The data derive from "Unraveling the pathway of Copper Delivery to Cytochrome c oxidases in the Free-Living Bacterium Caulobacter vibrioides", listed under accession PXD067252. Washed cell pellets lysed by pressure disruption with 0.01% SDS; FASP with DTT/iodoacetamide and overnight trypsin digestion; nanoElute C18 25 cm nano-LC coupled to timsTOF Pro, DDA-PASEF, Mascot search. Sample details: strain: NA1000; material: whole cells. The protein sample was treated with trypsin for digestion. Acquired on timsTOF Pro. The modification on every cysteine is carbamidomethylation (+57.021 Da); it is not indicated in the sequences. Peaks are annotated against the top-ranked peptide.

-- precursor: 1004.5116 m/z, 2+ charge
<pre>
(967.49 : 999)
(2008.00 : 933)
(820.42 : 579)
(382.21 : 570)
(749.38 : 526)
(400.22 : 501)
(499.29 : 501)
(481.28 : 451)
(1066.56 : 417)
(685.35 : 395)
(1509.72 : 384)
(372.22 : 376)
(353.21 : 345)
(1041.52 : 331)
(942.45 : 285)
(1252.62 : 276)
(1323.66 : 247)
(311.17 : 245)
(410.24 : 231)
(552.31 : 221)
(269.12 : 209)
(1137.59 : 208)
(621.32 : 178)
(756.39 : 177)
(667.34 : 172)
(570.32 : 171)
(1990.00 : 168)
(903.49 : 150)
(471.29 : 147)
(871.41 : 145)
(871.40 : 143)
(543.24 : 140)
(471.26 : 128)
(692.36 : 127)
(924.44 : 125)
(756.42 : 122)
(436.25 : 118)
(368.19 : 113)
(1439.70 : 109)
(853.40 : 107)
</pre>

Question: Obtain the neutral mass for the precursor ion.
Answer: M = (m/z − 1.00728) × 2 = 2007.009 Da.

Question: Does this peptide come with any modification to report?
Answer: Yes. On the peptide: oxidation on M18.

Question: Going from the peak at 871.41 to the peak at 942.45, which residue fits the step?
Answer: The step is 71.04; alanine (A) has residue mass 71.04 and matches it.

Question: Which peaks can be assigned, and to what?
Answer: 621.32 (y5), 692.36 (y6), 749.38 (y7), 820.42 (y8), 967.49 (y9), 1066.56 (y10), 1137.59 (y11), 1252.62 (y12), 1323.66 (y13), 1509.72 (y15), 400.22 (b5), 499.29 (b6), 570.32 (b7), 685.35 (b8), 756.39 (b9), 871.41 (b10), 942.45 (b11), 1041.52 (b12), 756.42 (y8-CH4SO), 903.49 (y9-CH4SO), 269.12 (b4-H2O), 382.21 (b5-H2O), 481.28 (b6-H2O), 552.31 (b7-H2O), 667.34 (b8-H2O), 853.40 (b10-H2O), 924.44 (b11-H2O), 372.22 (a5), 471.29 (a6), 2008.00 (parent)

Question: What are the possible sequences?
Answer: {"AGASIVADADAVFAGADM[+15.9949]IVK": "99%"}

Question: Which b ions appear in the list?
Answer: b5, b6, b7, b8, b9, b10, b11 and b12.

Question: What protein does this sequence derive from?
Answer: Alanine dehydrogenase (CCNA_03689, A0A0H3CC84), residues 53 to 73.